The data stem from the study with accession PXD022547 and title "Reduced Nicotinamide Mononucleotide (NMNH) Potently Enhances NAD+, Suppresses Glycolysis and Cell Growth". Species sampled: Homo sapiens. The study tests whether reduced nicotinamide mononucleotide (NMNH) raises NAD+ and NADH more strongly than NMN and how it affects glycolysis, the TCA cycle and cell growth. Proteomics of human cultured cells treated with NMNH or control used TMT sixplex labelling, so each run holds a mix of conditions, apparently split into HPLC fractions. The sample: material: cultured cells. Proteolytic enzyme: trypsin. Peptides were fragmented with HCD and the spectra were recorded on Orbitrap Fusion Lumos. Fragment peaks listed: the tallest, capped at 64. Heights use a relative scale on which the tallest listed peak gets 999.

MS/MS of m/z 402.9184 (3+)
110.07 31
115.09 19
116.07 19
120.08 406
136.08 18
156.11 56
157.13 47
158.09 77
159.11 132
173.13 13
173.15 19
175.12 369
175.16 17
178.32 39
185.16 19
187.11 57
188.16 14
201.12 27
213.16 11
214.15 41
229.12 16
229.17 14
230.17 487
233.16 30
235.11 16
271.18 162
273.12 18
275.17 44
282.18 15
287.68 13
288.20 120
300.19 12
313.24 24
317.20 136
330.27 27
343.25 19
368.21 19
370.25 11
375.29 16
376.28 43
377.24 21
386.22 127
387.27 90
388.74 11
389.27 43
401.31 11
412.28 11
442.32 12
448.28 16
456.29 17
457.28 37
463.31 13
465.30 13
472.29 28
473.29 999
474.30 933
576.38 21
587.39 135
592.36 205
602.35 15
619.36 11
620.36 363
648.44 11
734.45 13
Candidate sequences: {"K(tmt)DFISVLR": "95%"}
Bonds covered: 6 of 7; Protein's organism: Homo sapiens; Neutral mass: 1205.733 Da; Stretches of unproven order: K1-D2
Labelled peaks: 175.12 y1, 288.20 y2, 387.27 y3, 474.30 y4, 587.39 y5, 734.45 y6, 473.29 b2, 620.36 b3, 158.09 y1-NH3, 271.18 y2-NH3, 370.25 y3-NH3, 456.29 y4-H2O, 457.28 y4-NH3, 602.35 b3-H2O, 330.27 a1, 592.36 a3, 159.11 internal-SV-CO, 173.13 internal-IS-CO, 185.16 internal-VL-CO, 187.11 internal-SV, 201.12 internal-IS, 213.16 internal-VL, 282.18 internal-ISV-H2O, 300.19 internal-ISV, 120.08 immonium F, 230.17 tag ion